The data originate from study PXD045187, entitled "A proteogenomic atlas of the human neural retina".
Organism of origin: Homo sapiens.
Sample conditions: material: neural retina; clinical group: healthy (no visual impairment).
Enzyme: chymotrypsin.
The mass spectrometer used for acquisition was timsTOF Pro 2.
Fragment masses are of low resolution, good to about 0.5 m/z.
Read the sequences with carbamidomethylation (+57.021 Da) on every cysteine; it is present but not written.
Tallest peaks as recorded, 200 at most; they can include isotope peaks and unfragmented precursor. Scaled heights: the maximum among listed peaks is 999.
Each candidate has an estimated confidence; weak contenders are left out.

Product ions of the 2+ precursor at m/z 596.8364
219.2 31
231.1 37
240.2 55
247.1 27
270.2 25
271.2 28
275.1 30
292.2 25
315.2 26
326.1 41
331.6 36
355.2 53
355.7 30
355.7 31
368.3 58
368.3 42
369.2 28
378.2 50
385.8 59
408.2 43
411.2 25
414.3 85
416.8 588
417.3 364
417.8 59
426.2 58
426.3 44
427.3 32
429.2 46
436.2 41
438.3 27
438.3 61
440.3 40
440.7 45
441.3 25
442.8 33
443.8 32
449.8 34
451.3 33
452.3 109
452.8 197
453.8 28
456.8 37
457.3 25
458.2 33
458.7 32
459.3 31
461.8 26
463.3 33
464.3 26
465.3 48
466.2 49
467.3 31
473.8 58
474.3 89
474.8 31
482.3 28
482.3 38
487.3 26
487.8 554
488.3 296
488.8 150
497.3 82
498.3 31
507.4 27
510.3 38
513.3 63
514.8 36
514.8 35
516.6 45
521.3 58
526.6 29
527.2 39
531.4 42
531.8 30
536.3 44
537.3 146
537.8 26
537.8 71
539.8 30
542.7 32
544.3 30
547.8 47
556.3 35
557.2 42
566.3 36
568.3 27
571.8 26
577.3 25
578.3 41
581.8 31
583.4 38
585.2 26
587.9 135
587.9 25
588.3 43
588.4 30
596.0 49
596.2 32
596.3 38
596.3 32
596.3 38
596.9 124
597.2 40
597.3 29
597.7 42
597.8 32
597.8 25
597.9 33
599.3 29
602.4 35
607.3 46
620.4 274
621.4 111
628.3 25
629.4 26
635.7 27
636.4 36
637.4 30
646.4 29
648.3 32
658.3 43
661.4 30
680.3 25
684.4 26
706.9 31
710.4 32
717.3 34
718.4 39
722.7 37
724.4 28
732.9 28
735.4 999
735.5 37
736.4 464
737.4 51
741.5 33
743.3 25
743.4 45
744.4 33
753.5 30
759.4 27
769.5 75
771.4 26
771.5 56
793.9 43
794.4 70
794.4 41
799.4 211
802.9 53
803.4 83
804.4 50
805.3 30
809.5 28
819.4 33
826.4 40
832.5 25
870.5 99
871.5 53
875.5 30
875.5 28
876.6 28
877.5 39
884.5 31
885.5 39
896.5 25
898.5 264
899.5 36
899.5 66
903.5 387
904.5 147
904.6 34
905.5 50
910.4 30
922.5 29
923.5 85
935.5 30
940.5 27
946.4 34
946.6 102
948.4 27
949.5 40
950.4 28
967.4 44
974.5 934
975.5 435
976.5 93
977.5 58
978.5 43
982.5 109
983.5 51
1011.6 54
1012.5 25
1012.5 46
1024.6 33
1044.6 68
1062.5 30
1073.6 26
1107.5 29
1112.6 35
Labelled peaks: y2+ +VT (219.2), y5+ +PAA (458.2), y10+ (923.5), b2+ +RL (270.2), b5+ +PPG (521.3), b6+ +V (620.4), b7+ +D (735.4), b8+ +P (832.5), b8++ (416.8), b9+ +A (903.5), b9++ (452.3), b10+ +A (974.5), b10++ (487.8), b11+ +V (1073.6), b11++ (537.3), a10+ (946.6), precursor-H2O++ (587.9), b6+ isotope (621.4), b9+ isotope (904.5), b10+ isotope (975.5)
Sequence: RLPPGVDPAAVT
Reliability: almost certain
Calculated monoisotopic mass: 1191.6612 Da; Share of listed intensity explained: 37%; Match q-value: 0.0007; Precursor neutral mass: 1191.658 Da; Cleavage: one end was not made by the enzyme; Residues the ladder does not order: R1-L2, P3-G5